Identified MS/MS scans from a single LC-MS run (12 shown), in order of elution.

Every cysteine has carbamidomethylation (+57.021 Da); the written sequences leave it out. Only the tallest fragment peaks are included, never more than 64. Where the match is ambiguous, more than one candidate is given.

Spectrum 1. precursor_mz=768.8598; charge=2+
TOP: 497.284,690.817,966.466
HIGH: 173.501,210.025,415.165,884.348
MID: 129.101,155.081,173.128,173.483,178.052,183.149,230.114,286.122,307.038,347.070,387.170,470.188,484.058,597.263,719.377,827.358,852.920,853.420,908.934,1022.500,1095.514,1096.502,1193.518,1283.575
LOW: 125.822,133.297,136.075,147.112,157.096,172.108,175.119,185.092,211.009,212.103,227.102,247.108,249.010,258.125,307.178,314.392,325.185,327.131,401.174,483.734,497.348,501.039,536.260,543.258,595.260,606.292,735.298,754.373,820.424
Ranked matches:
1) GVPGMEPEQDPGPRA: strong, 90%
Monoisotopic mass: 1535.7038 Da
Protein match: Biogenesis of lysosome-related organelles complex 1 subunit 3 (Bloc1s3, Q5U5M8)
Residues: 181-195
Assigned peaks:
| m/z | ion |
|---|---|
| 129.101 | a2 |
| 157.096 | b2 |
| 286.122 | internal PGM |
| 415.165 | internal PGME |
| 470.188 | internal PEQD |
| 483.734 | y9(2+) |
| 497.284 | y5 |
| 690.817 | y13(2+) |
| 966.466 | y9 |
| 1095.514 | y10 |
| 1283.575 | y12 |

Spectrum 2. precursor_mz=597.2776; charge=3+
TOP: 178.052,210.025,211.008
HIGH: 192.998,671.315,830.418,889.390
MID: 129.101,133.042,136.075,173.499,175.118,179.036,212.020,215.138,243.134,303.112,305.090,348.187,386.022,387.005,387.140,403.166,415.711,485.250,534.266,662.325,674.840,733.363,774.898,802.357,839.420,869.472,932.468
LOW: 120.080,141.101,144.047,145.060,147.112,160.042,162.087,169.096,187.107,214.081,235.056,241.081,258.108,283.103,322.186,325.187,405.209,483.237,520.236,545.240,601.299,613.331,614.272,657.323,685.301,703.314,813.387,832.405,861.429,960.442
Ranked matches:
1) AACLESAQEPAGAWSNK: very strong, 99%
Monoisotopic mass: 1788.8101 Da
Protein match: Vigilin (Hdlbp, Q8VDJ3)
Residues: 51-67
Assigned peaks:
| m/z | ion |
|---|---|
| 129.101 | y1-H2O |
| 133.042 | immonium C(cam) |
| 147.112 | y1 |
| 303.112 | b3 |
| 348.187 | y3 |
| 415.711 | y8(2+) |
| 534.266 | y4 |
| 545.240 | b5 |
| 662.325 | y6 |
| 685.301 | b7-H2O |
| 703.314 | b7 |
| 733.363 | y7 |
| 813.387 | y8-NH3 |
| 830.418 | y8 |

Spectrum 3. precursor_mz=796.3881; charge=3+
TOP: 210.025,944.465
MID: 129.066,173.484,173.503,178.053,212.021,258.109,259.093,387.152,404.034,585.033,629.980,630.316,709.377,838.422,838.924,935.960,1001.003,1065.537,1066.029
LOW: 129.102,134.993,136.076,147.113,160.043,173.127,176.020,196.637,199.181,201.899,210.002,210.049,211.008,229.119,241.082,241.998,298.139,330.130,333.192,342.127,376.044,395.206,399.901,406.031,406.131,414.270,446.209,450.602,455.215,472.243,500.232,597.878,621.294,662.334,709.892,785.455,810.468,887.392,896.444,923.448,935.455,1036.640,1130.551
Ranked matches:
1) GAEELPDEESRVHSTLLEYGR: strong, 90%
Monoisotopic mass: 2386.1401 Da
Protein match: Coiled-coil domain-containing protein 93 (Ccdc93, Q7TQK5)
Residues: 187-207
Assigned peaks:
| m/z | ion |
|---|---|
| 129.066 | b2 |
| 136.076 | immonium Y |
| 258.109 | b3 |
| 330.130 | internal AEE |
| 342.127 | internal PDE |
| 387.152 | b4 |
| 395.206 | y3 |
| 455.215 | internal ELPD |
| 472.243 | a5 |
| 500.232 | b5 |
| 709.377 | y12(2+) |
| 838.422 | y14(2+) |
| 838.924 | y14(2+) M+1 |
| 923.448 | b17-H2O(2+) |
| 935.455 | y16-H2O(2+) |
| 935.960 | y16-NH3(2+) |
| 944.465 | y16(2+) |
| 1001.003 | y17(2+) |
| 1065.537 | y18(2+) |
| 1066.029 | y18(2+) M+1 |

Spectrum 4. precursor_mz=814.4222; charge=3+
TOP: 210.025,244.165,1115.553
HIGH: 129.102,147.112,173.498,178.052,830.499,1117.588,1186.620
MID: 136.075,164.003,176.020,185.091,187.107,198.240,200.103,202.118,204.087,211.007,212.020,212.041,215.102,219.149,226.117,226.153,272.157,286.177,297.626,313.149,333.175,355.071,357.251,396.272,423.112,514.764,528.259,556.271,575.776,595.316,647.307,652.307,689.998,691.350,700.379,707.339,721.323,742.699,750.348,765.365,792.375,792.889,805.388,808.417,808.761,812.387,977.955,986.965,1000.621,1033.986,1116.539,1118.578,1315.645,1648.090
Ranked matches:
1) [Acetyl]-AAQKDQQKDAEGEGLSATTLLPK: strong, 90%
Monoisotopic mass: 2440.2445 Da
Protein match: Prenylated Rab acceptor protein 1 (Rabac1, Q9Z0S9)
Residues: 2-24
Assigned peaks:
| m/z | ion |
|---|---|
| 129.102 | y1-H2O |
| 147.112 | y1 |
| 185.091 | b2 |
| 226.153 | y2-H2O |
| 244.165 | y2 |
| 313.149 | b3 |
| 357.251 | y3 |
| 528.259 | b9(2+) |
| 556.271 | b5 |
| 721.323 | b13(2+) |
| 808.417 | precursor-H2O(3+) |
| 812.387 | b7 |
| 830.499 | y8 |
| 977.955 | b19-NH3(2+) |
| 1033.986 | b20-H2O(2+) |

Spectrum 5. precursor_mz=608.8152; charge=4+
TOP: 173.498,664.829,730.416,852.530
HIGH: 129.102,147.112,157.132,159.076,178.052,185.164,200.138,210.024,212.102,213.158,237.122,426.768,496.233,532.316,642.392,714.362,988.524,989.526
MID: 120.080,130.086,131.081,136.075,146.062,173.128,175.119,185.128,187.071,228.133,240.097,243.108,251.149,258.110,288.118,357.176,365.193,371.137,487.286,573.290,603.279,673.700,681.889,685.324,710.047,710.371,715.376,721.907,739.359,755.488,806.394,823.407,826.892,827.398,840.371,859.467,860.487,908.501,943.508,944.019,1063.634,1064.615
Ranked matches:
1) TGEQMAAFHPPTTPNPLERPIK: strong, 90%
Monoisotopic mass: 2431.2318 Da
Protein match: Rho GTPase-activating protein 25 (Arhgap25, Q8BYW1)
Residues: 28-49
Assigned peaks:
| m/z | ion |
|---|---|
| 120.080 | immonium F |
| 129.102 | y1-H2O |
| 130.086 | y1-NH3 |
| 131.081 | a2 |
| 147.112 | y1 |
| 159.076 | b2 |
| 288.118 | b3 |
| 426.768 | y7(2+) |
| 487.286 | y13(3+) |
| 532.316 | y9(2+) |
| 642.392 | y5 |
| 681.889 | y12(2+) |
| 685.324 | b13(2+) |
| 721.907 | y13-NH3(2+) |
| 730.416 | y13(2+) |
| 755.488 | y6 |
| 852.530 | y7 |
| 943.508 | y17(2+) |
| 1063.634 | y9 |

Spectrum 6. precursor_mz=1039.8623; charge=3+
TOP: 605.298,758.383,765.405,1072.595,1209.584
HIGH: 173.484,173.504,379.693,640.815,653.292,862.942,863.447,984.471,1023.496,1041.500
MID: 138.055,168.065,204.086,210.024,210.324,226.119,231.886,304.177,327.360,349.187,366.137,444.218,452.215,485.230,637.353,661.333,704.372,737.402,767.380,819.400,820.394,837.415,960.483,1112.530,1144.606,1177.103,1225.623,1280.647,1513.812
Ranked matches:
1) HIAPAFQPPLPPTDGNALAPAGPEPPSQSSR: strong, 90%
Monoisotopic mass: 3116.5679 Da
Protein match: Rho GTPase-activating protein 17 (Arhgap17, Q3UIA2)
Residues: 518-548
Assigned peaks:
| m/z | ion |
|---|---|
| 226.119 | internal QP |
| 304.177 | b3-H2O |
| 349.187 | y3 |
| 379.693 | y7(2+) |
| 444.218 | y8(2+) |
| 452.215 | internal PAGPE |
| 605.298 | y12(2+) |
| 637.353 | b6 |
| 640.815 | y13(2+) |
| 661.333 | y6 |
| 758.383 | y7 |
| 765.405 | b7 |
| 862.942 | b17(2+) |
| 863.447 | b17(2+) M+1 |
| 984.471 | y9 |
| 1023.496 | y21(2+) |
| 1041.500 | y10 |
| 1072.595 | b10 |
| 1112.530 | y11 |
| 1177.103 | y24(2+) |
| 1209.584 | y12 |
| 1280.647 | y13 |

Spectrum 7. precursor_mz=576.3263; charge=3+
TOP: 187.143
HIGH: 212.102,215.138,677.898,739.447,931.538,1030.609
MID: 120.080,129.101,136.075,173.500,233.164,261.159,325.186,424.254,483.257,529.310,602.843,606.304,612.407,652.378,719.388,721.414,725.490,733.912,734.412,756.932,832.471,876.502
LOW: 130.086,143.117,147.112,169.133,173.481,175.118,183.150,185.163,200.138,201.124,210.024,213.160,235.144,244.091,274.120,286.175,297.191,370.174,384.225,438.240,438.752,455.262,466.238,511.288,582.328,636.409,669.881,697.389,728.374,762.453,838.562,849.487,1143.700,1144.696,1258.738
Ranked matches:
1) FLYVGGTLHPLPSGLR: strong, 90%
Monoisotopic mass: 1725.9566 Da
Protein match: Protoporphyrinogen oxidase (Ppox, P51175)
Residues: 98-113
Assigned peaks:
| m/z | ion |
|---|---|
| 120.080 | immonium F |
| 136.075 | immonium Y |
| 175.118 | y1 |
| 233.164 | a2 |
| 261.159 | b2 |
| 438.752 | y8(2+) |
| 529.310 | y5 |
| 602.843 | y12(2+) |
| 652.378 | y13(2+) |
| 733.912 | y14(2+) |
| 734.412 | y14(2+) M+1 |
| 739.447 | y7 |
| 876.502 | y8 |
Probable second peptide in the scan: TLASPNIVVILCGNKK (3+), giving y1 147.112, b2 215.138, b3 286.175, y5 606.304, b7 697.389, y6 719.388, y7 832.471, y8 931.538, y9 1030.609

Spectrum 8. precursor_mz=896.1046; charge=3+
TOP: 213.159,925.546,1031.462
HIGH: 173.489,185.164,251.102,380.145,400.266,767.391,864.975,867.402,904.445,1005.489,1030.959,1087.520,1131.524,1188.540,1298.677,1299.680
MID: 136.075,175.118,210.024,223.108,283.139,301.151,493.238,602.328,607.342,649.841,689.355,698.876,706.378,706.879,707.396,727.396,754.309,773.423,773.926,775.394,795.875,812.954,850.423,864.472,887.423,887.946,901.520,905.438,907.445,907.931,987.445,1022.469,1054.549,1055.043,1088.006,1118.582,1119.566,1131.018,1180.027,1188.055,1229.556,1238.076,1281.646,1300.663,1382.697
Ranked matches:
1) VLVNSLSCDQSTTYLTHCFATLR: very strong, 99%
Monoisotopic mass: 2685.2891 Da
Protein match: Dedicator of cytokinesis protein 8 (Dock8, Q8C147)
Residues: 1465-1487
Assigned peaks:
| m/z | ion |
|---|---|
| 136.075 | immonium Y |
| 175.118 | y1 |
| 185.164 | a2 |
| 213.159 | b2 |
| 283.139 | internal VNS-H2O |
| 301.151 | internal VNS |
| 767.391 | y6 |
| 887.423 | y7-NH3 |
| 904.445 | y7 |
| 907.445 | y15(2+) |
| 987.445 | y16(2+) |
| 1005.489 | y8 |
| 1022.469 | y17-NH3(2+) |
| 1030.959 | y17(2+) |
| 1031.462 | b18-H2O(2+) |
| 1087.520 | y18(2+) |
| 1118.582 | y9 |
| 1131.018 | y19(2+) |
| 1131.524 | y19(2+) M+1 |
| 1188.055 | y20(2+) |
| 1281.646 | y10 |
| 1382.697 | y11 |

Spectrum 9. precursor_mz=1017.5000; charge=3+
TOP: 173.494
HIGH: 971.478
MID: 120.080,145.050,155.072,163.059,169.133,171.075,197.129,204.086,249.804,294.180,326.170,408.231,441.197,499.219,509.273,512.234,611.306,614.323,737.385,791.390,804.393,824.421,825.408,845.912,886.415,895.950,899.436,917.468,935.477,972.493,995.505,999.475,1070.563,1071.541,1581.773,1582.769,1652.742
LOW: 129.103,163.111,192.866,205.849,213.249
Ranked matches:
1) TSTGSTSTVLFSTQAPVEDAVFSEVTNFK: strong, 90%
Monoisotopic mass: 3049.4768 Da
Protein match: DENN domain-containing protein 4C (Dennd4c, A6H8H2)
Residues: 996-1024
Assigned peaks:
| m/z | ion |
|---|---|
| 120.080 | immonium F |
| 129.103 | y1-H2O |
| 171.075 | b2-H2O |
| 294.180 | y2 |
| 326.170 | internal PVE |
| 408.231 | y3 |
| 441.197 | internal PVED |
| 509.273 | y4 |
| 512.234 | internal PVEDA |
| 611.306 | internal PVEDAV |
| 737.385 | y6 |
| 791.390 | y14(2+) |
| 824.421 | y7 |
| 917.468 | b10-H2O |
| 935.477 | b10 |
| 971.478 | y8 |
| 1070.563 | y9 |
| 1581.773 | y14 |
| 1582.769 | y14 M+1 |

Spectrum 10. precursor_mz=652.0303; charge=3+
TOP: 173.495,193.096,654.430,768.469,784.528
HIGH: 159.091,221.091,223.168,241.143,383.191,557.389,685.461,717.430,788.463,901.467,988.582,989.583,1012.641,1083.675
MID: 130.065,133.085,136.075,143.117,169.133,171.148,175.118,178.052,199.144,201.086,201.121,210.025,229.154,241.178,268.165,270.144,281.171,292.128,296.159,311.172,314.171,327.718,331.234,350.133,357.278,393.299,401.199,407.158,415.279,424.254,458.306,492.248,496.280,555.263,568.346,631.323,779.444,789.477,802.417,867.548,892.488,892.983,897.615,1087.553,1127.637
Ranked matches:
1) VVMQLCGLWVNPVLAVR: strong, 90%
Monoisotopic mass: 1953.0692 Da
Protein match: DENN domain-containing protein 4C (Dennd4c, A6H8H2)
Residues: 824-840
Assigned peaks:
| m/z | ion |
|---|---|
| 159.091 | immonium W |
| 171.148 | a2 |
| 175.118 | y1 |
| 199.144 | b2 |
| 311.172 | internal VNP |
| 327.718 | y6(2+) |
| 424.254 | internal NPVL |
| 458.306 | y4 |
| 654.430 | y6 |
| 768.469 | y7 |
| 867.548 | y8 |
| 901.467 | b8 |
| 1087.553 | b9 |
Probable second peptide in the scan: GYADIVQLLLAK (2+), giving b2 221.091, b3 292.128, y3 331.234, b4 407.158, y6 685.461, y7 784.528, y8 897.615, y9 1012.641, y10 1083.675

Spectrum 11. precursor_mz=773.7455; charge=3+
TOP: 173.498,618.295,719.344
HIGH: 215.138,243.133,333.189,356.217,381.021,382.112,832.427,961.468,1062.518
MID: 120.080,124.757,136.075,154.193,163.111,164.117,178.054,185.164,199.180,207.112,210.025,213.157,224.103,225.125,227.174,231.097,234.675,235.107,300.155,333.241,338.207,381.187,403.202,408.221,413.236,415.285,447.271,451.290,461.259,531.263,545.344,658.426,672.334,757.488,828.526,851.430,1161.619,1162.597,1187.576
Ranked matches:
1) ELLLGPSIAYTVTELTSQNNR: strong, 90%
Monoisotopic mass: 2318.2118 Da
Protein match: Conserved oligomeric Golgi complex subunit 3 (Cog3, Q8CI04)
Residues: 332-352
Assigned peaks:
| m/z | ion |
|---|---|
| 136.075 | immonium Y |
| 199.180 | internal LL-CO |
| 215.138 | a2 |
| 225.125 | b2-H2O |
| 227.174 | internal LL |
| 231.097 | internal TE |
| 243.133 | b2 |
| 338.207 | b3-H2O |
| 356.217 | b3 |
| 403.202 | y3 |
| 451.290 | b4-H2O |
| 531.263 | y4 |
| 618.295 | y5 |
| 719.344 | y6 |
| 832.427 | y7 |
| 961.468 | y8 |
| 1062.518 | y9 |
Probable second peptide in the scan: SFVPNMIGGASQADLAVLVISAR (3+), giving b2 235.107, y3 333.189, y5 545.344, y6 658.426, y7 757.488, y8 828.526

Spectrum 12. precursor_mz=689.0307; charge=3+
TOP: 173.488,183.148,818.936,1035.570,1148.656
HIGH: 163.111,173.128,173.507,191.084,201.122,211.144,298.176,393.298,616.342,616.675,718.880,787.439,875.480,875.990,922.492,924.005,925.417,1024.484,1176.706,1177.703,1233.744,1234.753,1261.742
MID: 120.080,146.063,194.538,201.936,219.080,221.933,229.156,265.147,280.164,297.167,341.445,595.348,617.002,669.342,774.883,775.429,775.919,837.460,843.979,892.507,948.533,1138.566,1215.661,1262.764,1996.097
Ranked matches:
1) MSPLSIVTVLVDKIDM[Oxidation]CK: strong, 90%
Monoisotopic mass: 2064.0669 Da
Protein match: Acyl-coenzyme A thioesterase 9, mitochondrial (Acot9, Q9R0X4)
Residues: 138-155
Assigned peaks:
| m/z | ion |
|---|---|
| 191.084 | a2 |
| 219.080 | b2 |
| 280.164 | internal SPL-H2O |
| 298.176 | internal SPL |
| 616.342 | y16(3+) |
| 616.675 | y16(3+) M+1 |
| 669.342 | y11(2+) |
| 718.880 | y12(2+) |
| 775.429 | y13(2+) |
| 818.936 | y14(2+) |
| 875.480 | y15(2+) |
| 924.005 | y16(2+) |
| 925.417 | y7 |
| 1024.484 | y8 |

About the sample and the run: Sample origin: Mus musculus. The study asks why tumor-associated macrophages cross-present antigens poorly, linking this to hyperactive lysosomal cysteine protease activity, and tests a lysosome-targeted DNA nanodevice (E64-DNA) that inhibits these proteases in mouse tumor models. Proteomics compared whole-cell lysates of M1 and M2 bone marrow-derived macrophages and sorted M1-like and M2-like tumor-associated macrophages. Cells lysed in 4% sodium deoxycholate, reduced with DTT, alkylated with iodoacetamide, trypsin digested overnight, SDC removed by TFA precipitation, desalted on Oasis HLB µElution plate; LC-MS/MS on Orbitrap Fusion Lumos. Enzyme used for proteolysis: trypsin. Setup: Orbitrap Fusion Lumos, HCD.